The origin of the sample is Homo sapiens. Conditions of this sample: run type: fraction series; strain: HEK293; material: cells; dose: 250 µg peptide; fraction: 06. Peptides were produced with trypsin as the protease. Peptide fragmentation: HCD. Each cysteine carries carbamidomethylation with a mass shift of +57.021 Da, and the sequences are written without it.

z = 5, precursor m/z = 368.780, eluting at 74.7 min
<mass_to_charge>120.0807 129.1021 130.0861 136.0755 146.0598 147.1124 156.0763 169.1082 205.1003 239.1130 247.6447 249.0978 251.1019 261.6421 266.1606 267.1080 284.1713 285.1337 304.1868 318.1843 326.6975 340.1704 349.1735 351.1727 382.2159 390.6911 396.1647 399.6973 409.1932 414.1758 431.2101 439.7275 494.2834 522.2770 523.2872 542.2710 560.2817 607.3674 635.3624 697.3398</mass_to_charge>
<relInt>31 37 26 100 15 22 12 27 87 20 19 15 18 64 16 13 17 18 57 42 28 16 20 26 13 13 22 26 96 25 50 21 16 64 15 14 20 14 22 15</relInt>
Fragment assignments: {"y1 +K": 147.11, "y2 +H": 284.17, "y4 +EF": 560.28, "y5 +H": 697.34, "y5^2": 349.17, "y6^2 +T": 399.70, "b3 +HRD": 409.19, "b3^2": 205.10, "b4 +I": 522.28, "b4^2": 261.64, "b5 +L": 635.36, "b5^2": 318.18, "b6^2 +Q": 382.22, "b7^2 +D": 439.73, "y1-H2O": 129.10, "y1-NH3": 130.09, "y2-H2O": 266.16, "y4-H2O": 542.27, "y5-H2O^2": 340.17, "y6-H2O^2": 390.69, "b7-NH3^2": 431.21, "a4": 494.28, "a5": 607.37, "int. TH": 239.11, "int. HE-H2O": 249.10, "int. HE": 267.11, "int. FH": 285.13, "int. HEF-H2O": 396.16, "int. HEF": 414.18, "imm(F)": 120.08, "imm(Y)": 136.08}
Candidate sequences:
- HRDILQDYTHEFHK selected as M+1 75%
- HRDILQ(deam)DYTHEFHK 15%
Protein's organism: Homo sapiens; Neutral mass: 1838.864 Da (M+1 peak)